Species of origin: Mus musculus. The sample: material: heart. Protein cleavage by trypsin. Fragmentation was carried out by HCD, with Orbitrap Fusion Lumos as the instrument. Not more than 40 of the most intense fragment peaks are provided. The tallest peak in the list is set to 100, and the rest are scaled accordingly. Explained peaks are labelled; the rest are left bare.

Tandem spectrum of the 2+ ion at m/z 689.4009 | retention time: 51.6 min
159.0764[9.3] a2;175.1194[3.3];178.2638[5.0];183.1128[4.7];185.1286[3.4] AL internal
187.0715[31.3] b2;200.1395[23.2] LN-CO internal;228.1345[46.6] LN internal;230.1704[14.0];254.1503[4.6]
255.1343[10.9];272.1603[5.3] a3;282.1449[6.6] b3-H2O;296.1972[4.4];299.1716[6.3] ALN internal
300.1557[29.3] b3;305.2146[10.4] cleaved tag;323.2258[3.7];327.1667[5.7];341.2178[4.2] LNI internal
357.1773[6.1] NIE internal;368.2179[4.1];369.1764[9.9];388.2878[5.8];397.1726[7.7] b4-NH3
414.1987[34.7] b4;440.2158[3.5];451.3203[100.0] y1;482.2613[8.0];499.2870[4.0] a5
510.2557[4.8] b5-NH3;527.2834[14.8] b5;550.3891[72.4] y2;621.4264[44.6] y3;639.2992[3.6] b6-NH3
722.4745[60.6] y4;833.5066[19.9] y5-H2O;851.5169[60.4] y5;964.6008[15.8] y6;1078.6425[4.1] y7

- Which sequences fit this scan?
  {"DALNIETAVK(tmtpro)": "firm"}

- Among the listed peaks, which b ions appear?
  b2, b3, b4 and b5.

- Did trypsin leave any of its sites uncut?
  Zero.

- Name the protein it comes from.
  Annexin A2 (Anxa2, P07356), residues 38 to 47.